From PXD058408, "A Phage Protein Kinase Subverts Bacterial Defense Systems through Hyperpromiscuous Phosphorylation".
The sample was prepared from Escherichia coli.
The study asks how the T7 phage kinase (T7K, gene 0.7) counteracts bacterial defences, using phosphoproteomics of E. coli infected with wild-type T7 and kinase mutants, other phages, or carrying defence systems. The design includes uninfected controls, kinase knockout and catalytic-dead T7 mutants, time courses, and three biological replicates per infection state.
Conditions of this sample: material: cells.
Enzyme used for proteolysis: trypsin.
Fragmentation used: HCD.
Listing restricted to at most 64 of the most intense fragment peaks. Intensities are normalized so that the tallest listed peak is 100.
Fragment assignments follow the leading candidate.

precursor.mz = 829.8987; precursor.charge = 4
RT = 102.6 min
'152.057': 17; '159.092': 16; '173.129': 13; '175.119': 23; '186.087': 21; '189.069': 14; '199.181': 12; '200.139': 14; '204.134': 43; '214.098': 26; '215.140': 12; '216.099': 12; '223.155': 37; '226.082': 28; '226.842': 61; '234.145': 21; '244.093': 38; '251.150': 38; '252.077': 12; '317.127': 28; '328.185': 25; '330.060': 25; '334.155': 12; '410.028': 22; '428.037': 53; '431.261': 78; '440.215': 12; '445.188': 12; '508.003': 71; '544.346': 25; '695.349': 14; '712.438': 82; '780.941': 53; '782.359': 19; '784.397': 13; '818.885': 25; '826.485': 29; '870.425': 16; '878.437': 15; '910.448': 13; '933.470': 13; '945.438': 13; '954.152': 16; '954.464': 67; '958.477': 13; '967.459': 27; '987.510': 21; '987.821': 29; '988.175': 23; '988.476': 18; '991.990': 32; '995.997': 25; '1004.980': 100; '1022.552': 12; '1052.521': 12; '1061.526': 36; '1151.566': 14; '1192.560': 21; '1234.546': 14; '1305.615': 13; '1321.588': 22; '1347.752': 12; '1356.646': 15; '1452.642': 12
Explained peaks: 204.134 = y2 +GK; 431.261 = y5 +GGI; 544.346 = y6 +I; 712.438 = y8 +PA; 826.485 = y9 +N; 1234.546 = y10 +C[+305.0682]; 1321.588 = y11 +S; 1452.642 = y12 +M; 189.069 = b2 +MG; 317.127 = b3 +Q; 445.188 = b4 +Q
Peptide: MGQQTLLLTHNIDTLGQMSC[+305.0682]NPAIGGIGK [possible]
Observed mass: 3315.566 Da